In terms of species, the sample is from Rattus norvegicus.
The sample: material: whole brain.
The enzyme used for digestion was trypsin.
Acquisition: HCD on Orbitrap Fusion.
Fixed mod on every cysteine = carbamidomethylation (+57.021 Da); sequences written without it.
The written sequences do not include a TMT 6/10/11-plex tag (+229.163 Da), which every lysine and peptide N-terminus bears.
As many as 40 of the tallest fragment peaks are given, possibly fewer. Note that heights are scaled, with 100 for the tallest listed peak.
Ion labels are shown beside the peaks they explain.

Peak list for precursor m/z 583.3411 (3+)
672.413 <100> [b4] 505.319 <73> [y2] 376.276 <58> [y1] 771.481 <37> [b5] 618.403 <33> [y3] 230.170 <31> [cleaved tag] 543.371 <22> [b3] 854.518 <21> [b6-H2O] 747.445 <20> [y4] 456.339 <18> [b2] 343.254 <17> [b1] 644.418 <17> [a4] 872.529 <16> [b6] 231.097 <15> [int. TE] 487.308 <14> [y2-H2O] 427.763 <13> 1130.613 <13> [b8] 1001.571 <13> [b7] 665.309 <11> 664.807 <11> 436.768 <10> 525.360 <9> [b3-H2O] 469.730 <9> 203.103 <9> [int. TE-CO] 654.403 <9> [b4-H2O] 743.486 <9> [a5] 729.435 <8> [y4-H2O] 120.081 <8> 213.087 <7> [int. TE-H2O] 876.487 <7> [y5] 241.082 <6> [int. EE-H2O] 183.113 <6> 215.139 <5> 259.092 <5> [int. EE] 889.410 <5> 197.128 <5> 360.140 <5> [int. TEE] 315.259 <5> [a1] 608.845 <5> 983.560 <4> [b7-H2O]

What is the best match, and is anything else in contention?
- LLSEVTEELEK (confidence 99%)

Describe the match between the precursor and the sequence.
The computed m/z is 583.3413; the error is therefore -0.3 ppm.